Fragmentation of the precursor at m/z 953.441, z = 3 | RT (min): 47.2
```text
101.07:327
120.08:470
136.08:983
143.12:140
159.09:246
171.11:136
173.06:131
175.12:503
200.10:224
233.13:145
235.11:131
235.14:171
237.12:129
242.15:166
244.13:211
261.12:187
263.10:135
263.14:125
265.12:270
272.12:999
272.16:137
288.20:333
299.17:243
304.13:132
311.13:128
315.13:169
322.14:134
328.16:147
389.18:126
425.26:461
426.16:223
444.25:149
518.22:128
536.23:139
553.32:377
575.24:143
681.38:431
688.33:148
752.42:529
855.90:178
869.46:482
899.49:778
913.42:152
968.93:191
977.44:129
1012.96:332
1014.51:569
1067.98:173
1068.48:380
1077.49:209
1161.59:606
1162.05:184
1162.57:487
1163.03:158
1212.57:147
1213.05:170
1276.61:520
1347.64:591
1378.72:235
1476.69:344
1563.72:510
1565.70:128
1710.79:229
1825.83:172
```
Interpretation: GDVYTGLQAQDFSEADFDFAQQHLR
Confidence in the match: secure
Modifications: none | Formula: C126H180N34O43 | Matched intensity: 82% | Bond coverage: 21 of 24 | Residues whose order the peaks leave open: G1-D2, G6-Q8
Matched peaks: Q immonium at 101.07, F immonium at 120.08, Y immonium at 136.08, internal-GL-CO at 143.12, internal-GL at 171.11, b2 at 173.06, y1 at 175.12, internal-QA at 200.10, internal-FS at 235.11, internal-VY-CO at 235.14, internal-YT-CO at 237.12, internal-LQ at 242.15, a3 at 244.13, internal-DF at 263.10, internal-VY at 263.14, internal-YT at 265.12, b3 at 272.12, internal-TGL at 272.16, y2 at 288.20, internal-GLQ at 299.17, internal-YTG-H2O at 304.13, internal-AQD at 315.13, internal-YTG at 322.14, y3 at 425.26, b5-H2O at 518.22, y4 at 553.32, b6-H2O at 575.24, y5 at 681.38, b7-H2O at 688.33, y6 at 752.42, y14(2+) at 855.90, y7 at 899.49, y15(2+) at 913.42, y16-NH3(2+) at 968.93, y16(2+) at 977.44, y17(2+) at 1012.96, y8 at 1014.51, y18-H2O(2+) at 1067.98, y18-NH3(2+) at 1068.48, y9 at 1161.59, y20(2+) at 1162.05, y21(2+) at 1212.57, y10 at 1276.61, y11 at 1347.64, y12 at 1476.69, y13 at 1563.72, y14 at 1710.79, y15 at 1825.83

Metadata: The enzyme used for digestion was trypsin. Recorded on Q Exactive.